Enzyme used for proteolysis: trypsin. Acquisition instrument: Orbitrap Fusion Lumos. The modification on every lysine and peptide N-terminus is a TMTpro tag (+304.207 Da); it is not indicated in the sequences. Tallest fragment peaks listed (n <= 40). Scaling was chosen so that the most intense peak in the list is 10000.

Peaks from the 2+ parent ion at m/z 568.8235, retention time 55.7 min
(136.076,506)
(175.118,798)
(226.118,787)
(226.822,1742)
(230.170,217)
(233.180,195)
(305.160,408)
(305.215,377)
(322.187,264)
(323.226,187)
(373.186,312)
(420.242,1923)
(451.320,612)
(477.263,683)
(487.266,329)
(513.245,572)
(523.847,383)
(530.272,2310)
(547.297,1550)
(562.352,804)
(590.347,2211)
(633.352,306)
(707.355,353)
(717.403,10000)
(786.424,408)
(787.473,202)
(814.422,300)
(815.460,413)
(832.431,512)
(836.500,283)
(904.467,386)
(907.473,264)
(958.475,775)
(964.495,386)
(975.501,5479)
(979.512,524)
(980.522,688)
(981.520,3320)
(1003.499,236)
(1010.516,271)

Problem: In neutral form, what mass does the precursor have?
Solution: Subtract 1.00728 from the m/z and multiply the result by 2: 1135.632 Da.

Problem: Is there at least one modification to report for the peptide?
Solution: Yes, it carries deamidation on N1.

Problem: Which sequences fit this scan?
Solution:
#1 N[Deamidated]GIPQFR | 98%

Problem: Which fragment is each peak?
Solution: 175.118: y1 | 322.187: y2 | 547.297: y4 | 717.403: y6 | 420.242: b1 | 477.263: b2 | 590.347: b3 | 815.460: b5 | 305.160: y2-NH3 | 530.272: y4-NH3 | 562.352: a3 | 226.118: internal-PQ | 373.186: internal-PQF | 305.215: tag ion

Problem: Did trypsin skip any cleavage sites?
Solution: None were missed.

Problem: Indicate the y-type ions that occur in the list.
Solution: y1, y2, y4 and y6.